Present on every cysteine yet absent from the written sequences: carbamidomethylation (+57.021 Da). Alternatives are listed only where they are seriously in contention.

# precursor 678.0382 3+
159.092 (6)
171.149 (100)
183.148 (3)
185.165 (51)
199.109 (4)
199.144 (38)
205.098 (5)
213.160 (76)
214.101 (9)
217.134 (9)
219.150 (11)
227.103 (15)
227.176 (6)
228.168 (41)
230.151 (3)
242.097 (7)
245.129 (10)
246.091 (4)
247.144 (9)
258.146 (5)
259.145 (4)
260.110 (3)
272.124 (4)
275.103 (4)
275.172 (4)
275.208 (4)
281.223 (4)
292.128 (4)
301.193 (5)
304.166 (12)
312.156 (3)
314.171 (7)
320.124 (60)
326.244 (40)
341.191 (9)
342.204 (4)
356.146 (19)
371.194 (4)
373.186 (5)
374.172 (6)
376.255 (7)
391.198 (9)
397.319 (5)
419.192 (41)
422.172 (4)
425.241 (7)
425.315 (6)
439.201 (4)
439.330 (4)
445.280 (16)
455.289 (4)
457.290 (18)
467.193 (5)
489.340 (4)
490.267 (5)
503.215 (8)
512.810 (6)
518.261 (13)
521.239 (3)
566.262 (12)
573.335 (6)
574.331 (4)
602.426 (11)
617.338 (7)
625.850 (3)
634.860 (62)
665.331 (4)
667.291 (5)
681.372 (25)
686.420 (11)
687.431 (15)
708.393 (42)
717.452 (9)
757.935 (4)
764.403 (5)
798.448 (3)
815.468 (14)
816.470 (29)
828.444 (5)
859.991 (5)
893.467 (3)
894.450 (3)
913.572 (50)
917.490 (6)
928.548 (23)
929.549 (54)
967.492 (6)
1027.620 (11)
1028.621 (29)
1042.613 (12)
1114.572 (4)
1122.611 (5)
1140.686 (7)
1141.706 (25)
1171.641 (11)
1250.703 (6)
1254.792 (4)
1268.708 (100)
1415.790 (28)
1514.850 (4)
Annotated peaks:
y2: 275.208
y3: 376.255
y4: 489.340
y5: 602.426
y6: 717.452
y8: 913.572
y8^2: 457.290
y9: 1042.613
y11: 1268.708
y11^2: 634.860
y12: 1415.790
y12^2: 708.393
y13: 1514.850
y13^2: 757.935
y16^2: 917.490
b2: 199.144
b3: 314.171
b4: 371.194
b5: 518.261
b6: 617.338
b7: 764.403
y9-H2O^2: 512.810
y11-H2O: 1250.703
y11-H2O^2: 625.850
a2: 171.149
a5: 490.267
internal-VDG: 272.124
internal-GFV: 304.166
internal-PVD: 312.156
internal-DGF: 320.124
internal-DLL: 342.204
internal-PEE: 356.146
internal-FPE: 374.172
internal-VDGF: 419.192
internal-PVDL: 425.241
internal-FPEE: 503.215
internal-PEEPVD: 667.291
Top hit: VVDGFVFPEEPVDLLTKK
Reliability: high, 99%
Next best: none in contention
Molecular formula: C96H150N20O28 | Precursor error: -0.0 ppm | Matched intensity: 50% | Bond coverage: 13 of 17 | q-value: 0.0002 | From protein: Carboxylic ester hydrolase (CES5A, F7C7A8) | Residues: 313-330 | Precursor neutral mass: 2031.093 Da
Probably co-isolated: VLLVLELQGLQK (2+), giving b2 213.160, y2 275.172, b3 326.244, b4 425.315, y4 445.280, y5 573.335, y6 686.420, y7 815.468, y8 928.548, y9 1027.620

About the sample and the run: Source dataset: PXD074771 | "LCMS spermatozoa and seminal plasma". The sample originates from Equus caballus. Proteins were digested with trypsin. Fragment spectra were generated by HCD and measured on Q Exactive HF.